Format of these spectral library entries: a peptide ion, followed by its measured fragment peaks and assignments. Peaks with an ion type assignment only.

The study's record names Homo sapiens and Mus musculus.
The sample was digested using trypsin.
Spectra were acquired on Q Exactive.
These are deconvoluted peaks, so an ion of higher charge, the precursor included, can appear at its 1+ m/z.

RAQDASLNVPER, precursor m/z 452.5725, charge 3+
102.055 11 E immonium
157.108 6 y1-H2O
158.093 5 y1-NH3
173.129 17 internal SL-CO
175.119 55 y1
199.108 6 internal PE-CO
201.111 7 y3 2+
201.123 7 internal SL
227.103 9 internal PE
228.134 7 internal LN
304.163 11 y2
356.204 6 b3
384.187 19 y3-NH3
401.214 100 y3
471.231 65 b4
500.283 26 y4
542.270 25 b5
597.299 18 y5-NH3
601.307 13 a6
611.290 50 b6-H2O
614.326 65 y5
629.300 58 b6
714.388 16 a7
727.410 8 y6
742.382 20 b7
828.433 5 a8
856.425 37 b8
Confidence: very strong, 99%

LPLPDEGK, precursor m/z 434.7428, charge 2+
70.066 52 P immonium
84.081 12 K-NH3 immonium
86.097 100 L/I immonium
129.102 15 y1-H2O
130.087 6 y1-NH3
147.113 15 y1
183.149 53 a2
204.134 8 y2
211.144 31 b2
315.166 5 y3-H2O
333.177 11 y3
342.130 7 internal PDE
545.257 73 y5
658.338 7 y6
755.393 14 y7
Confidence: very strong, 99%